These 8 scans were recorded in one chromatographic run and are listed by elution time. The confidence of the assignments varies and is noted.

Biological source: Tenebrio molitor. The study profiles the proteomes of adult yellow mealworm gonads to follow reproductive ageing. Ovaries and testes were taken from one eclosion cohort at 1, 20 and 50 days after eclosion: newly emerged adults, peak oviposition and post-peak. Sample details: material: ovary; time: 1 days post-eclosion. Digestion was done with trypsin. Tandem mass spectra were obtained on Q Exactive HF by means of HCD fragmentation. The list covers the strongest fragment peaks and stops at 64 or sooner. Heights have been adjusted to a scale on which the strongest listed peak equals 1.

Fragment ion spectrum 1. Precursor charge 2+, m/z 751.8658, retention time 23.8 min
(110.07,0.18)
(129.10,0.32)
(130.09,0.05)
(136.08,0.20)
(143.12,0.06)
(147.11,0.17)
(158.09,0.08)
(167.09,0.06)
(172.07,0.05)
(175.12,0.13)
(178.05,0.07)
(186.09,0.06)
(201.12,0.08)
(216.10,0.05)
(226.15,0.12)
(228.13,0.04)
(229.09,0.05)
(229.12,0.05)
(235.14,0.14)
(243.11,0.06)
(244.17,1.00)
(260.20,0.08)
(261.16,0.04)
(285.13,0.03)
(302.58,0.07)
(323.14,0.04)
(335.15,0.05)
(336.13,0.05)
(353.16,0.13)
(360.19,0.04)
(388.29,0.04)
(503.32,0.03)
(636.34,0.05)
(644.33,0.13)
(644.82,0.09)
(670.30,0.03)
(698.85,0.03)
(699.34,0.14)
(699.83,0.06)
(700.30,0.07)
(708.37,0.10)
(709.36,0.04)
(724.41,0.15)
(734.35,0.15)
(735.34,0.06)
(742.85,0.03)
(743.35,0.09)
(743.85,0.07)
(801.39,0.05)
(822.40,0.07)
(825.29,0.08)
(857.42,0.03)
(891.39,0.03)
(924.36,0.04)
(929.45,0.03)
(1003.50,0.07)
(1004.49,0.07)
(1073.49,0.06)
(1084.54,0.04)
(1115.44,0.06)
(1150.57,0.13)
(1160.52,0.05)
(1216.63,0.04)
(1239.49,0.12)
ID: TNHFD[+57.0215]NVDDKIK (confidence 0.40) or TNHFDNVD[+57.0215]DKIK (confidence 0.30)
Localization is not certain.
Fragment ions (first sequence): 129.10: y1-H2O, 110.07: Imm-H, 147.11: y1, 353.16: b3, 1150.57: y9, 644.33: y10^2, 743.35: precursor-NH3^2, 260.20: y2, 1003.50: y8, 1115.44: b9, 216.10: b2, 130.09: y1-NH3, 335.15: b3-H2O, 336.13: b3-NH3, 388.29: y3, 503.32: y4, 670.30: b11-NH3^2, 742.85: precursor-H2O^2

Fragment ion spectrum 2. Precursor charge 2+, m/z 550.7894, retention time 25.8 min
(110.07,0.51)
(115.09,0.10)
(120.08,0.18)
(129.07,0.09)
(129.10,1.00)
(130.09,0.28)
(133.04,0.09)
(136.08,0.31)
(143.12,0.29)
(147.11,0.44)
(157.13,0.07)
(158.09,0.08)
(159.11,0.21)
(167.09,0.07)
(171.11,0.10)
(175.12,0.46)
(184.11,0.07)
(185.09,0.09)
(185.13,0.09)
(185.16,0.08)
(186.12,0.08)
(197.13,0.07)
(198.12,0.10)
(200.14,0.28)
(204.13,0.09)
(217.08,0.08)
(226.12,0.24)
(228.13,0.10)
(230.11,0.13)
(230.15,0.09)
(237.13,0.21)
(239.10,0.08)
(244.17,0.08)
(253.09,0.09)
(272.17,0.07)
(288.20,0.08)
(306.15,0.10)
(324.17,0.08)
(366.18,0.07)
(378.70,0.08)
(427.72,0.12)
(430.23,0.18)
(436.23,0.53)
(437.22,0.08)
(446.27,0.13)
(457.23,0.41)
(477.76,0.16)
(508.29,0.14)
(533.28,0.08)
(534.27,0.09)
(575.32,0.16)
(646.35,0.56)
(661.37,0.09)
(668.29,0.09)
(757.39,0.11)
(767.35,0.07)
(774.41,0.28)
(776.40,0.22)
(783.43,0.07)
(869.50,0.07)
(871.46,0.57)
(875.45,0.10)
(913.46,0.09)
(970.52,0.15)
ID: SVHDALC[+57.0215]AVK selected as M+1 (confidence 0.50)
Fragment ions: 129.10: y1-H2O, 110.07: Imm-H, 147.11: y1, 457.23: y8^2, 130.09: y1-NH3, 776.40: y7, 159.11: a2, 306.15: b3-H2O, 133.04: Imm-C(cam), 913.46: y8, 661.37: y6, 324.17: b3

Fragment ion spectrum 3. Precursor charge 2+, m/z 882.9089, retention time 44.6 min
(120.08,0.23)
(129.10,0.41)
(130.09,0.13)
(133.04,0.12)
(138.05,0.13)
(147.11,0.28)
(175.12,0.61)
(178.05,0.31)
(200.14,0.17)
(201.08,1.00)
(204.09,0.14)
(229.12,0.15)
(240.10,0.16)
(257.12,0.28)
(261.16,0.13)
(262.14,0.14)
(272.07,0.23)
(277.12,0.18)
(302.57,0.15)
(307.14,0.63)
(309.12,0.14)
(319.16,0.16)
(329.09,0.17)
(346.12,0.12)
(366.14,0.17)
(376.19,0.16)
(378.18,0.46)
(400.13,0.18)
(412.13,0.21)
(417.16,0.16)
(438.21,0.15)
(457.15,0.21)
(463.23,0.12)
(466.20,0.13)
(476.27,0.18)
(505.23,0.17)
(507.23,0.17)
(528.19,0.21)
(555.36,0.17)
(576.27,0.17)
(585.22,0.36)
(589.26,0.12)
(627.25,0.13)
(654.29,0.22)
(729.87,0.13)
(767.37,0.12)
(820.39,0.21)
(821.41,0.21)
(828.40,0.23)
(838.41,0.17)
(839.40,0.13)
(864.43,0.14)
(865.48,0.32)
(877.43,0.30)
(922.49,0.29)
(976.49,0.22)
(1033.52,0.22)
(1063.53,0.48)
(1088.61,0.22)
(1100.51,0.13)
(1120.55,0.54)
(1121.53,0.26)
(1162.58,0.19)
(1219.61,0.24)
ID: EC[+57.0215]QQVSGVSQE[+57.0215]TIDK (confidence 0.70)
Fragment ions: 1120.55: y10, 129.10: y1-H2O, 877.43: y7, 147.11: y1, 1219.61: y11, 272.07: b2-H2O, 976.49: y8, 1033.52: y9, 528.19: b4-H2O, 400.13: b3-H2O, 476.27: y4, 417.16: int(C[+57.0215]QQ), 262.14: y2, 627.25: b5-H2O, 130.09: y1-NH3, 133.04: Imm-C(cam)

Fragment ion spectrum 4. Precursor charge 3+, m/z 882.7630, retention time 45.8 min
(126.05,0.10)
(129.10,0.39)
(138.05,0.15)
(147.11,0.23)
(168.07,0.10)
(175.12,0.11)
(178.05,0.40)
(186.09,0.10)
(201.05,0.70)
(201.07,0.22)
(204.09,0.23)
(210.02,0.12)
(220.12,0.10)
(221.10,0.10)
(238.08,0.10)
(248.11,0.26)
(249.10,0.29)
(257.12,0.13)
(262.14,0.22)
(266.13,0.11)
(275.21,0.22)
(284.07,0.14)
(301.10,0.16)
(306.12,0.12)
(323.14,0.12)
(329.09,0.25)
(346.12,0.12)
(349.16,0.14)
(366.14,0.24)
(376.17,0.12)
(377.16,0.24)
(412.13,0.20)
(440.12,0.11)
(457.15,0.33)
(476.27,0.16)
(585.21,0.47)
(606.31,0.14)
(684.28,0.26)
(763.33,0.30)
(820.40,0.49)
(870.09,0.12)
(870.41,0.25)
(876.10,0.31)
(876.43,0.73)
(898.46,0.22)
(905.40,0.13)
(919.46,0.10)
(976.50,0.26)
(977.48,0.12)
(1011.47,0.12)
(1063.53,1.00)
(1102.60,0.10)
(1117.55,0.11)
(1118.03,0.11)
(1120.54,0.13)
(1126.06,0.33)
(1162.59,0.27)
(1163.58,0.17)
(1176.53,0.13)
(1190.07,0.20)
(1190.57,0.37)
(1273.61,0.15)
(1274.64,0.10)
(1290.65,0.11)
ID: QHGAPQDDERHVGDLGNIVSEDKK selected as M+2 (confidence 0.90)
Fragment ions: 876.43: precursor-NH3^3, 129.10: y1-H2O, 1190.57: y22^2 iso1, 1126.06: y20^2, 876.10: precursor-H2O^3, 763.33: b14-NH3^2, 249.10: b2-NH3, 248.11: b2-H2O, 377.16: b4-NH3, 147.11: y1, 898.46: y16^2, 275.21: y2, 1190.07: y22^2, 606.31: y5, 905.40: b17-NH3^2, 1176.53: b22-H2O^2, 306.12: b3-NH3, 1011.47: b19-NH3^2, 323.14: b3, 376.17: b4-H2O, 266.13: b2, 1117.55: y20-NH3^2, 1274.64: y12, 1102.60: y10

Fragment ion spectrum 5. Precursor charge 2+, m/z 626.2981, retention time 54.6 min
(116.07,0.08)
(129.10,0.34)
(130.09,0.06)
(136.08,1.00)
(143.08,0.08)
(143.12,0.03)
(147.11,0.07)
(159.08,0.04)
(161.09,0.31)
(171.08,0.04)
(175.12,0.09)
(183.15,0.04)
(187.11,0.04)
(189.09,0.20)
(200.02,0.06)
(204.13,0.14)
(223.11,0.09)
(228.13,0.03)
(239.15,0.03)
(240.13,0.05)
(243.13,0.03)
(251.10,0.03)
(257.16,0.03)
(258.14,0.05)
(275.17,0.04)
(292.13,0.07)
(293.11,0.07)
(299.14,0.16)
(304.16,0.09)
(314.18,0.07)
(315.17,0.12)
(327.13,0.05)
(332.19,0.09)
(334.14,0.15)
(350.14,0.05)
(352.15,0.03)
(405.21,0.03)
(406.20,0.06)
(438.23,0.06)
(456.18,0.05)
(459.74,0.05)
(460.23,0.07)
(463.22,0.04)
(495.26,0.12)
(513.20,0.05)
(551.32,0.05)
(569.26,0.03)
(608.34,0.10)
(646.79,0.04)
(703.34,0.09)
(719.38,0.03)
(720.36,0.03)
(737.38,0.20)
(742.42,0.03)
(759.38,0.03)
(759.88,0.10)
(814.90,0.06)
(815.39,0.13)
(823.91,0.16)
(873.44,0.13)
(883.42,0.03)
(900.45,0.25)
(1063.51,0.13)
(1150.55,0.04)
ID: TSYYE[+57.0215]LYQK (confidence 0.55)
Fragment ions: 136.08: Imm-Y, 129.10: y1-H2O, 161.09: a2, 900.45: y6, 189.09: b2, 737.38: y5, 299.14: int(YY-CO), 334.14: b3-H2O, 1063.51: y7, 223.11: int(SY-CO), 147.11: y1, 292.13: int(YQ), 438.23: y3, 130.09: y1-NH3, 327.13: int(YY), 350.14: int(YE[+57.0215]), 551.32: y4, 513.20: int(YYE[+57.0215]), 258.14: y2-NH3, 463.22: int(YE[+57.0215]L), 171.08: b2-H2O, 1150.55: y8, 275.17: y2, 257.16: y2-H2O, 352.15: b3, 883.42: y6-NH3, 719.38: y5-H2O, 405.21: int(LYQ), 251.10: int(SY), 720.36: y5-NH3

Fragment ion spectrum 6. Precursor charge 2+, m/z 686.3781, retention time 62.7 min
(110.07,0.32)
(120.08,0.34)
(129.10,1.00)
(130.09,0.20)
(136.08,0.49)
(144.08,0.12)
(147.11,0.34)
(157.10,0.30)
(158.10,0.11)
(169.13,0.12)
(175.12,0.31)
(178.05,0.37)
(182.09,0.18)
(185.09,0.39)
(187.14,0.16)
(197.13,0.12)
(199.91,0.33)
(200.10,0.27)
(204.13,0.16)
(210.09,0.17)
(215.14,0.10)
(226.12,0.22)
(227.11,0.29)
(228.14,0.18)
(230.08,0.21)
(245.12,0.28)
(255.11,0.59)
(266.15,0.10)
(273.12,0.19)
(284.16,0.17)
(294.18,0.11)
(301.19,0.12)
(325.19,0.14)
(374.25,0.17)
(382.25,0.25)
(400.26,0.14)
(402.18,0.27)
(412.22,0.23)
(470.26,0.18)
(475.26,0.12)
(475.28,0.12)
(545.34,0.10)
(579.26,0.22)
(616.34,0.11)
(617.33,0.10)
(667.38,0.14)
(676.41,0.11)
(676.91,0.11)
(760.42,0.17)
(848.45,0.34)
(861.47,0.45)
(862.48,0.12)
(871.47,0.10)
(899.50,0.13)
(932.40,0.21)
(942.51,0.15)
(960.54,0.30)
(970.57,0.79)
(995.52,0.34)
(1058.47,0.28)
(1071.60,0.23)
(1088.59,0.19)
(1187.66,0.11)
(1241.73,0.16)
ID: not identified

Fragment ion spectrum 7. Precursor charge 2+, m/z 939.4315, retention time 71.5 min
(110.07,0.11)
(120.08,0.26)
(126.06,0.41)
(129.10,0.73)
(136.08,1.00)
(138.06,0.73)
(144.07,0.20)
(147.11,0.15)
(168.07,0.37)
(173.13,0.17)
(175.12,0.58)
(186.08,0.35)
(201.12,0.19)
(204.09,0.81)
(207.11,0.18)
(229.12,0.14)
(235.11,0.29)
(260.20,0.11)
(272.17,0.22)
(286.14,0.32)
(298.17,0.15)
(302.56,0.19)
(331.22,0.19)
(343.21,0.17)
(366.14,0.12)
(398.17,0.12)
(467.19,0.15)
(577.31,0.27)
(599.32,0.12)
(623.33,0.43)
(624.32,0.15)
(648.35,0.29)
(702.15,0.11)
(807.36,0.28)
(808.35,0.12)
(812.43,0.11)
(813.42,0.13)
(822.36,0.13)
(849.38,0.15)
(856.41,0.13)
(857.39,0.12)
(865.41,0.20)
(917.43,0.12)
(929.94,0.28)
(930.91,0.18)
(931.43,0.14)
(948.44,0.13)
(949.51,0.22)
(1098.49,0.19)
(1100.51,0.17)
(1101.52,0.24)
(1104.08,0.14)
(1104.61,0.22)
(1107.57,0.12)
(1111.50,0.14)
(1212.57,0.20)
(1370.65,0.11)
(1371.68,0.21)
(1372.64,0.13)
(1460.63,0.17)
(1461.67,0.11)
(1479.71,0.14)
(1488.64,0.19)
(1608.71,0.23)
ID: YAYSYTYVQDYERR selected as M+1 (confidence 0.85)
Fragment ions: 136.08: Imm-Y, 175.12: y1, 623.33: y4, 235.11: b2, 929.94: precursor-H2O^2, 1212.57: y9-NH3, 331.22: y2, 207.11: a2, 849.38: y6-NH3, 467.19: b4-H2O, 1111.50: y8-NH3, 1479.71: y11, 948.44: y7-NH3, 398.17: b3, 857.39: y13^2, 1461.67: y11-H2O

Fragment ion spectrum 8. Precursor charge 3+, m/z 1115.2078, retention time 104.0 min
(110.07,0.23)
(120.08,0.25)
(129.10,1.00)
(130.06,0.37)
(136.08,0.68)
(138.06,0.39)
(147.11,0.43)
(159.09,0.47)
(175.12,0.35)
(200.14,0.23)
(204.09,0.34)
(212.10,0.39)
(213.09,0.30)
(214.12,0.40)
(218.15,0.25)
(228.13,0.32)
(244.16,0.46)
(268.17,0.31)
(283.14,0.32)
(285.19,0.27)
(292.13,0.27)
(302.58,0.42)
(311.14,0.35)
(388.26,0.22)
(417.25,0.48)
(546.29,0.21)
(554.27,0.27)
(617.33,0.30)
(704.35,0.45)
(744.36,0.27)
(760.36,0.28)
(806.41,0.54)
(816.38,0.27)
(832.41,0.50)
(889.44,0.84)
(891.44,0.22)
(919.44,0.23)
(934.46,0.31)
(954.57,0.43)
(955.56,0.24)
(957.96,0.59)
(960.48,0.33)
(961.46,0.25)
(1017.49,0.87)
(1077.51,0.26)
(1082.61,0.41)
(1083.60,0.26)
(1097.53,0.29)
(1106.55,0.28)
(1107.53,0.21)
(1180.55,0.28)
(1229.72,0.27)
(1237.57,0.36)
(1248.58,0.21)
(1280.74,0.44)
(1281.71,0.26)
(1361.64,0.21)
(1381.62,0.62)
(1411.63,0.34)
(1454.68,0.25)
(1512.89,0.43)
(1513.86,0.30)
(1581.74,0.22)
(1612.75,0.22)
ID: ASAVSNNGFGVGGSNLQGLSLGGGYGTSGASAEAQAK selected as M+2 (confidence 0.85)
Fragment ions: 129.10: y1-H2O, 136.08: Imm-Y, 832.41: y9, 417.25: y4, 704.35: y7, 147.11: y1, 214.12: int(GVG), 212.10: b3-H2O, 1411.63: y16, 228.13: int(LGG), 617.33: y6, 1077.51: y12, 218.15: y2, 1454.68: y32-H2O^2, 120.08: Imm-F, 919.44: y10, 200.14: y2-H2O, 891.44: y20^2, 546.29: y5